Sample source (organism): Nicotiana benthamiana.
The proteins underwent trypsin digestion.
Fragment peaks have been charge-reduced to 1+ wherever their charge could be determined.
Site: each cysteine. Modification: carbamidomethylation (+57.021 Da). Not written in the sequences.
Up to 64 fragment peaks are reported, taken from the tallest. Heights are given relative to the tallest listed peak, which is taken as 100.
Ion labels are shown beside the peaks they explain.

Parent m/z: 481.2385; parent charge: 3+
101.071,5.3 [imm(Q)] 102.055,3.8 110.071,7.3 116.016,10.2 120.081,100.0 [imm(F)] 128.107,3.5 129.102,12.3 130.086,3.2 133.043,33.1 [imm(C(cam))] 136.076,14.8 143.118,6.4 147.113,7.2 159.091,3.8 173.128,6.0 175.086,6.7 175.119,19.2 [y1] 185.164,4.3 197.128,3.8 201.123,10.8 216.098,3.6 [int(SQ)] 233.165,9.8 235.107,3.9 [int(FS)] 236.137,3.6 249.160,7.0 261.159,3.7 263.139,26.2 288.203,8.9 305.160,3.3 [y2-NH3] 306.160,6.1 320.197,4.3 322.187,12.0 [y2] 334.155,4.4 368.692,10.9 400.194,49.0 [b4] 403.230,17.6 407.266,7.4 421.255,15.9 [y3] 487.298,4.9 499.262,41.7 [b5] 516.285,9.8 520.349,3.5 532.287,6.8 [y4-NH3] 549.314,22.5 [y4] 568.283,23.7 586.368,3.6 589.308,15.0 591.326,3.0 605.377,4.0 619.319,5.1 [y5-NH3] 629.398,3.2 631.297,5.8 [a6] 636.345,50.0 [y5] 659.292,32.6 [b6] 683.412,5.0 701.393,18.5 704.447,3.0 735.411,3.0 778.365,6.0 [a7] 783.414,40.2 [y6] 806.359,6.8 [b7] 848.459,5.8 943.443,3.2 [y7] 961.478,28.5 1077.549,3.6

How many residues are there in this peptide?
The peptide has 12 residues.

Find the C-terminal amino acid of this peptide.
Arginine (R)

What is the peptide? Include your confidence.
RAGDVCFSQVFR
Estimated probability: 99%

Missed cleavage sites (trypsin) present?
Missed after R1; count 1.

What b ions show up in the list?
b4, b5, b6 and b7.